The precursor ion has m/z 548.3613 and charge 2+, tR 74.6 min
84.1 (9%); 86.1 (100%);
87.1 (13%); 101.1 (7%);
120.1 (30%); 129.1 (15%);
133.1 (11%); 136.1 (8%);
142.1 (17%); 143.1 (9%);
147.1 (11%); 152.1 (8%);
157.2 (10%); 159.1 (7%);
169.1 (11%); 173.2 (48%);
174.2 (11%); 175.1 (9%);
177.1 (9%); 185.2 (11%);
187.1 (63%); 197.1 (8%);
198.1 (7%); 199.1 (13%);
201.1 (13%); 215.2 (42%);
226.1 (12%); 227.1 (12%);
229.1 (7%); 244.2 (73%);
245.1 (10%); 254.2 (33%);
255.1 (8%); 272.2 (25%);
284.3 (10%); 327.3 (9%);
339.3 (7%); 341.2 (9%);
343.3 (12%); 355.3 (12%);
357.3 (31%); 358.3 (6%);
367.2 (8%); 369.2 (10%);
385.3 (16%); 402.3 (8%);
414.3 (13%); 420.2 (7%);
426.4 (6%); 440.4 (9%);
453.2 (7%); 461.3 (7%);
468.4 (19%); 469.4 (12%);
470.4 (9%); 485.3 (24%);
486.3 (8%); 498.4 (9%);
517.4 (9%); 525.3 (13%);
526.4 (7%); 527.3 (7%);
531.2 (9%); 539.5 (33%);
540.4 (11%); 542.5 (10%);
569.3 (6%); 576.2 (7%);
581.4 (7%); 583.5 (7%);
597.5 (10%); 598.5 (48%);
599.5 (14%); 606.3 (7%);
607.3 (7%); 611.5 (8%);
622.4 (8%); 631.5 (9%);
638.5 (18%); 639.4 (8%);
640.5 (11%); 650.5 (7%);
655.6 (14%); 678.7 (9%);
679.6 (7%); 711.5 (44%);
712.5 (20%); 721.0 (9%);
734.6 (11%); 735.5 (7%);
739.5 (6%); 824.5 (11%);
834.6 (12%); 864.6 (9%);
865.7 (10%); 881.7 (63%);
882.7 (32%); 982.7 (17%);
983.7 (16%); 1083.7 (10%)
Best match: LTGLLLAAVPK
Estimated probability: 99%
Runners-up: none close
Modifications: none
Calculated mass: 1094.7063 Da
Explained intensity: 46%
Bond coverage: 9 of 10
Protein's organism: Toxoplasma gondii
Measured neutral mass: 1094.708 Da
Explained peaks:
147.1	y(1)
187.1	a(2)
197.1	b(2)-H2O
215.2	b(2)
244.2	y(2) or a(3)
254.2	b(3)-H2O
272.2	b(3)
343.3	y(3)
357.3	a(4)
367.2	b(4)-H2O
385.3	b(4)
414.3	y(4)
485.3	y(5)
486.3	y(5) M+1
498.4	b(5)
539.5	precursor-H2O²⁺
581.4	y(6)-NH3
583.5	a(6)
598.5	y(6)
599.5	y(6) M+1
611.5	b(6)
711.5	y(7)
712.5	y(7) M+1
824.5	y(8)
834.6	b(9)-H2O
864.6	y(9)-NH3
881.7	y(9)
882.7	y(9) M+1
982.7	y(10)

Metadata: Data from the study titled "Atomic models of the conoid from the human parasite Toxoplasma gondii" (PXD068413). The sample was prepared from Toxoplasma gondii. Isolated conoid preparation run on 12% Bis-Tris SDS-PAGE, lanes cut into three sections and pooled, in-gel trypsin digestion; 2 h gradient on C18 CSH nanocolumn, Orbitrap Eclipse OT-IT-HCD. The digesting enzyme was trypsin. The instrument was Orbitrap Eclipse. Expect fragment mass errors of up to 0.5 m/z.